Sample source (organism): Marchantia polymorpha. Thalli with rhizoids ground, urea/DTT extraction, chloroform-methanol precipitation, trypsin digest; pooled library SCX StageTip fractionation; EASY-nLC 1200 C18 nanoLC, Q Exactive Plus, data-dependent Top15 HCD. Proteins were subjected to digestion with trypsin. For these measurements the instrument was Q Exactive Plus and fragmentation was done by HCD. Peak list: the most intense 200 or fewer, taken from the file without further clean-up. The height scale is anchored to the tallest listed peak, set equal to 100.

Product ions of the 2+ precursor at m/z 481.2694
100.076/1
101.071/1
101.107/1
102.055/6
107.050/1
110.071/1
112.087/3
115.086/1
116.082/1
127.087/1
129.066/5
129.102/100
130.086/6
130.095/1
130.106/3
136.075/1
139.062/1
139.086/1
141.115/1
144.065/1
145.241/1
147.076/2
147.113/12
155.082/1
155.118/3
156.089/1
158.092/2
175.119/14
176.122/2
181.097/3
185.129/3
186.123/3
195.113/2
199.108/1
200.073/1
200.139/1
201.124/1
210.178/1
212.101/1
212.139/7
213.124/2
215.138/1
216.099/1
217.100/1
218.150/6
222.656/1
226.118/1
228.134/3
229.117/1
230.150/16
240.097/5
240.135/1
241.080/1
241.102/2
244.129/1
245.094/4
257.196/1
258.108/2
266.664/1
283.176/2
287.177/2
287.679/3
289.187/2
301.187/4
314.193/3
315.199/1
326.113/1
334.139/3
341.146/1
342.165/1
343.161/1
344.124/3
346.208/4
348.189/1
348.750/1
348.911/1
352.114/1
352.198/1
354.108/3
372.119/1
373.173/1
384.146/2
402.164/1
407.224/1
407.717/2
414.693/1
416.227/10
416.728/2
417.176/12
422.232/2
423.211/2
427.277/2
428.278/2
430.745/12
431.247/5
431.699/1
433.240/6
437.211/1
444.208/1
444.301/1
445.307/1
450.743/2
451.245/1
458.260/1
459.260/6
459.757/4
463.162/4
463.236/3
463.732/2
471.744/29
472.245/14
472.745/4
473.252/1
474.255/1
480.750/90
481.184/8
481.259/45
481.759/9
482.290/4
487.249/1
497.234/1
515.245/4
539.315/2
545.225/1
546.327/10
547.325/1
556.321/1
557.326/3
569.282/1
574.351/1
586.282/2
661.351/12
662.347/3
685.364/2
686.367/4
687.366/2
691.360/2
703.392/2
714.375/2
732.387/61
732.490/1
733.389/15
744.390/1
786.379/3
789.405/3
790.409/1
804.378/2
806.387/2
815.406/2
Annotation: 101.107 = imm(K); 129.102 = y1-18; 130.086 = y1-17; 130.106 = y1-18+i; 147.113 = y1; 200.139 = y2-18; 201.124 = y2-17; 212.139 = b2-18; 213.124 = b2-17; 216.099 = SGA internal; 218.150 = y2; 230.150 = b2; 283.176 = b3-18; 289.187 = y3; 301.187 = b3; 346.208 = y4; 373.173 = DLSG internal; 422.232 = y9-17^2; 430.745 = y9^2; 431.247 = y9^2+i; 433.240 = y5; 546.327 = y6; 661.351 = y7; 714.375 = y8-18; 732.387 = y8; 733.389 = y8+i; 744.390 = b8
Proposed sequence: TKADLSGAAK [99%]
Mods: none; Chemical formula: C40H72N12O15; Calculated mass: 960.5240 Da; Error: +0.2 ppm; Explained intensity: 40%; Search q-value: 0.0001; Protein match: proline--tRNA ligase (AXG93_4448s1320, A0A176VDQ2); Protein's organism: Marchantia polymorpha; Stretches of unproven order: none